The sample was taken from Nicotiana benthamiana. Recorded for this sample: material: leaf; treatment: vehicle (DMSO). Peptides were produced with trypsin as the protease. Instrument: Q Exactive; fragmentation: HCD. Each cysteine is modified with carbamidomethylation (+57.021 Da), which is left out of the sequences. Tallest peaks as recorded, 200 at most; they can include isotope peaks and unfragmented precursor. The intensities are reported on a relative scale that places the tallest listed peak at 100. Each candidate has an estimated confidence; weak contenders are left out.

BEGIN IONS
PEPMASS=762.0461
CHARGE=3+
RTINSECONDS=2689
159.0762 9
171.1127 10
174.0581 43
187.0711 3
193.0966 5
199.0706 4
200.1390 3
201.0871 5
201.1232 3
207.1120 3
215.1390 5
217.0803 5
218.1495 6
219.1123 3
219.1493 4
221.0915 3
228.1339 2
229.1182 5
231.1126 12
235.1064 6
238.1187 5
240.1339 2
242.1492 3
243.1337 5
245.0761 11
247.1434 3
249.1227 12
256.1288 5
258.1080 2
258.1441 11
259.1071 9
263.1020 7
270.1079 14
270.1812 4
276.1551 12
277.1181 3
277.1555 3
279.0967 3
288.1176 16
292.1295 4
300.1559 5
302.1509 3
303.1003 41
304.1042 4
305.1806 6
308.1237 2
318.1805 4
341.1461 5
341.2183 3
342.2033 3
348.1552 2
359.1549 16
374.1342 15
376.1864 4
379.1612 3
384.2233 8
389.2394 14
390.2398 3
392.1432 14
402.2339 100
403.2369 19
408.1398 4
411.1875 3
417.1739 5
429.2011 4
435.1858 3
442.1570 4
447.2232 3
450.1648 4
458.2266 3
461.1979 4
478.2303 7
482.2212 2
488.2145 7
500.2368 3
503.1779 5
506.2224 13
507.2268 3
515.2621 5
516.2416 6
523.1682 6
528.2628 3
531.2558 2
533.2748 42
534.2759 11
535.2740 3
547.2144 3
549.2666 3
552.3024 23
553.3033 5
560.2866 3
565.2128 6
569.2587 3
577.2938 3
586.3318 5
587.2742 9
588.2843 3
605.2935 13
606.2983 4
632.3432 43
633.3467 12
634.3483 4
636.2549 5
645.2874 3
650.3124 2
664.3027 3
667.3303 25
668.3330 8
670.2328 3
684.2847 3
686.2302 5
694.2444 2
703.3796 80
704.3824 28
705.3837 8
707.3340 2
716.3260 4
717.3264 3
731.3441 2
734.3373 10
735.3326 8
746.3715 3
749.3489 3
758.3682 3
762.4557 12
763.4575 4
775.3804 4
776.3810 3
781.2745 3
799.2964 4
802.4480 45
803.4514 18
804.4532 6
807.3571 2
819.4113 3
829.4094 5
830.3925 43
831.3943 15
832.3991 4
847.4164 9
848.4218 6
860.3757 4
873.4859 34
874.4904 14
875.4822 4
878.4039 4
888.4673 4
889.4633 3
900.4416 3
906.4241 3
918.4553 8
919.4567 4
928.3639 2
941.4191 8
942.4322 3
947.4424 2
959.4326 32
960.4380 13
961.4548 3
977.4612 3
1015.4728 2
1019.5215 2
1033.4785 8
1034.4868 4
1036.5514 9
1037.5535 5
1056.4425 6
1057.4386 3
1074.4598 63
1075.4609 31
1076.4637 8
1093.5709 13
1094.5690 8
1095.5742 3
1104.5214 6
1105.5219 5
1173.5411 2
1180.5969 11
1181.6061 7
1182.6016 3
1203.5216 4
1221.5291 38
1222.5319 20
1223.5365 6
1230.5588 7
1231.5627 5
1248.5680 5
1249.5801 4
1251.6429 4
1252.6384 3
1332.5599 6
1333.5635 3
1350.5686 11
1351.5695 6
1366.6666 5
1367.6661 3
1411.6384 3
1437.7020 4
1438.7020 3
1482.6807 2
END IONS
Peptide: ASEAFVELADASGYAVAVMPSAK
Reliability: very strong
Elemental formula: C101H158N24O34S; Precursor mass error: +3.1 ppm; Share of listed intensity explained: 54%; Bonds covered: 20 of 22; Observed mass: 2283.116 Da
Assignments:
y2+	218.1495
y3+	305.1806
y4+	402.2339
y5+	533.2748
y6+	632.3432
y7+	703.3796
y8+	802.4480
y9+	873.4859
y10+	1036.5514
y11+	1093.5709
y12+	1180.5969
y13+	1251.6429
y14+	1366.6666
y15+	1437.7020
b2+	159.0762
b3+	288.1176
b4+	359.1549
b5+	506.2224
b6+	605.2935
b7+	734.3373
b8+	847.4164
b9+	918.4553
b10+	1033.4785
b11+	1104.5214
b13+	1248.5680
b14+	1411.6384
b15+	1482.6807
y2-H2O+	200.1390
y2-NH3+	201.1232
y4-H2O+	384.2233
y5-H2O+	515.2621
y5-NH3+	516.2416
y10-NH3+	1019.5215
b3-H2O+	270.1079
b4-H2O+	341.1461
b5-H2O+	488.2145
b6-H2O+	587.2742
b7-H2O+	716.3260
b8-H2O+	829.4094
b9-H2O+	900.4416
b10-H2O+	1015.4728
b12-H2O+	1173.5411
b13-H2O+	1230.5588
a5+	478.2303
a6+	577.2938
int. AV	171.1127
int. AD	187.0711
int. GY-CO	193.0966
int. SE-H2O	199.0706
int. EA	201.0871
int. YA-CO	207.1120
int. EL-CO	215.1390
int. SE	217.0803
int. AF	219.1123
int. FV-CO	219.1493
int. GY	221.0915
int. VE	229.1182
int. YA	235.1064
int. PSA-H2O	238.1187
int. AVA	242.1492
int. EL	243.1337
int. FV	247.1434
int. PSA	256.1288
int. ADA	258.1080
int. VAV	270.1812
int. GYA	292.1295
int. LAD	300.1559
int. AVM	302.1509
int. SGY	308.1237
int. AFV	318.1805
int. AVAV	341.2183
int. VEL	342.2033
int. EAF	348.1552
int. FVE	376.1864
int. ASGY	379.1612
int. SEAF	435.1858
int. EAFV	447.2232
y4+ iso1	403.2369
b5+ iso1	507.2268
y5+ iso1	534.2759
y5+ iso2	535.2740
b6+ iso1	606.2983
y6+ iso1	633.3467
y6+ iso2	634.3483
y7+ iso1	704.3824
y7+ iso2	705.3837
b7-H2O+ iso1	717.3264
y8+ iso1	803.4514
y8+ iso2	804.4532
b8+ iso1	848.4218
y9+ iso1	874.4904
b9+ iso1	919.4567
b10+ iso1	1034.4868
y10+ iso1	1037.5535
y11+ iso1	1094.5690
y11+ iso2	1095.5742
b11+ iso1	1105.5219
y12+ iso1	1181.6061
y12+ iso2	1182.6016
b13-H2O+ iso1	1231.5627
b13+ iso1	1249.5801
y13+ iso1	1252.6384
y14+ iso1	1367.6661
y15+ iso1	1438.7020